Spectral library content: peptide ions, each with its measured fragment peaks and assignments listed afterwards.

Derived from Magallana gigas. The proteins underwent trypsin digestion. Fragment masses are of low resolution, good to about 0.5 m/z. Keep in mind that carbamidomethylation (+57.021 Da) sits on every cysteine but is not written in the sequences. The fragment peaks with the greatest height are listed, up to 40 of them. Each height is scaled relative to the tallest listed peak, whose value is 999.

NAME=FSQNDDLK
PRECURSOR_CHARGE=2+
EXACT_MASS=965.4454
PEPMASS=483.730
n	m/z (Th)	int	Ion
1	162.11	45
2	207.09	111	a2
3	235.12	165	b2
4	242.24	33	y2-H2O
5	260.21	308	y2
6	345.23	30	b3-H2O
7	357.86	63
8	366.85	133	y6++
9	375.30	83	y3
10	386.72	33
11	410.53	48
12	431.26	33
13	452.56	30
14	457.48	28
15	461.35	55
16	465.43	40
17	466.42	170
18	472.90	34
19	474.81	999	precursor-H2O++
20	475.69	80
21	477.24	28	b4
22	490.32	34	y4
23	581.29	34
24	592.09	66	b5
25	604.26	225	y5
26	605.26	79	y5 13C
27	673.31	39
28	689.27	60	b6-H2O
29	690.22	61	b6-NH3
30	707.23	333	b6
31	708.28	125	b6 13C
32	714.26	37	y6-H2O
33	715.29	95	y6-NH3
34	732.32	483	y6
35	733.30	172	y6 13C
36	766.34	28
37	802.43	33
38	819.36	239	y7
39	820.37	119	b7
40	829.38	47
END
Probability correct: 99%

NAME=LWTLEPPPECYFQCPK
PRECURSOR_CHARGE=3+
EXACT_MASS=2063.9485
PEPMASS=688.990
n	m/z (Th)	int	Ion
1	404.32	23	y3
2	421.43	23
3	501.68	30
4	532.35	54
5	581.28	33
6	589.40	26
7	603.33	26
8	614.82	36	y9++
9	615.49	25
10	625.32	100	b5-H2O
11	626.27	47	b5-H2O 13C
12	643.35	197	b5
13	644.41	69	b5 13C
14	645.48	29
15	657.66	25
16	658.55	23
17	663.55	67	y10++
18	666.27	32
19	667.16	31
20	668.10	24
21	670.55	49
22	671.48	95
23	672.39	35
24	673.75	27
25	676.73	31
26	677.49	40
27	679.58	146	y5
28	680.59	87
29	702.92	27
30	712.08	999	y11++
31	712.92	103
32	776.57	56	y12++
33	832.38	36
34	842.45	45	y6
35	843.49	28	y6 13C
36	846.58	38
37	883.70	49	y14++
38	911.64	23
39	1002.41	26	y7
40	1010.50	24
END
Probability correct: 99%

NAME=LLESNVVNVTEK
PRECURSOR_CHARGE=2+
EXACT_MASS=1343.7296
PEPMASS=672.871
n	m/z (Th)	int	Ion
1	377.34	230	y3
2	419.92	157
3	455.44	127
4	469.44	156
5	526.44	159
6	559.68	293
7	590.35	499	y5
8	591.51	140	y5 13C
9	594.58	131
10	638.26	276
11	639.28	444
12	651.26	140
13	654.61	317
14	655.47	379
15	656.52	427	b6
16	661.05	178
17	662.14	207
18	663.26	285
19	663.89	372	precursor-H2O++
20	664.56	258
21	689.45	999	y6
22	690.49	141	y6 13C
23	713.65	122
24	715.97	137
25	744.70	196
26	755.50	173	b7
27	788.52	268	y7
28	818.01	136
29	820.63	194
30	832.48	142
31	851.45	157	b8-H2O
32	868.50	133
33	869.55	143	b8
34	896.57	205
35	902.54	185	y8
36	968.57	219	b9
37	989.52	431	y9
38	1078.53	122
39	1118.60	525	y10
40	1119.60	165	y10 13C
END
Probability correct: 99%